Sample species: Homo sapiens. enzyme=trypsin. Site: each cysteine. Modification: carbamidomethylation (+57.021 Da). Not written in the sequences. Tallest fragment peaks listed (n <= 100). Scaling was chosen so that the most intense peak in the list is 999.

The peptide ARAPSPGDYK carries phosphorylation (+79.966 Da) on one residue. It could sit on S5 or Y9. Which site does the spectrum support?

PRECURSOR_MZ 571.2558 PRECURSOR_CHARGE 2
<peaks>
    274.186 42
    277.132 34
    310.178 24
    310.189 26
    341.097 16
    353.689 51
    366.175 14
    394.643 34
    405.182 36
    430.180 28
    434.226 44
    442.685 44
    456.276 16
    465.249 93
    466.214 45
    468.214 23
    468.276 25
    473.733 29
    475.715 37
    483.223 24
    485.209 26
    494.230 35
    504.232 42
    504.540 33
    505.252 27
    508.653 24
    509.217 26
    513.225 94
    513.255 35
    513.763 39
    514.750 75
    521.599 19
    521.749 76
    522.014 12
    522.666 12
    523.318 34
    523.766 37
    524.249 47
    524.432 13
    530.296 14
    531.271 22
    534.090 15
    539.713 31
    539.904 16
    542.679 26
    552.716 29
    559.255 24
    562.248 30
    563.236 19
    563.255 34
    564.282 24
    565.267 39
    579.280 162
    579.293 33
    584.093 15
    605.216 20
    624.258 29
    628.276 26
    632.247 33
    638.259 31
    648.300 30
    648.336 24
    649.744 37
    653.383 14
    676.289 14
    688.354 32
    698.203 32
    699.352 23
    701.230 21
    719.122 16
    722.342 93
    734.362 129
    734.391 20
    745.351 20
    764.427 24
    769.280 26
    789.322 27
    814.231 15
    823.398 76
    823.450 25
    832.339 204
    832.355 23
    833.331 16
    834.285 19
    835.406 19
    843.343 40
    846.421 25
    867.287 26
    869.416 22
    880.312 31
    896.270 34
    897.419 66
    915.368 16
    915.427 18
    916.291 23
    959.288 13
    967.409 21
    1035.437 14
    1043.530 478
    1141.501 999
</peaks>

The peptide is ARAPS(+79.97)PGDYK, with the modification on S5. Checked against y2 at 310.178, y5 at 579.280 and b8 at 832.339: S5 fits, no fit for Y9.

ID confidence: 0.99
Identified fragments: y2 310.178, prec-18(2+) 562.248, b5 563.236, y5 579.280, y6-98 648.300, b8-98 734.362, y7-98 745.351, b8 832.339, b9-98 897.419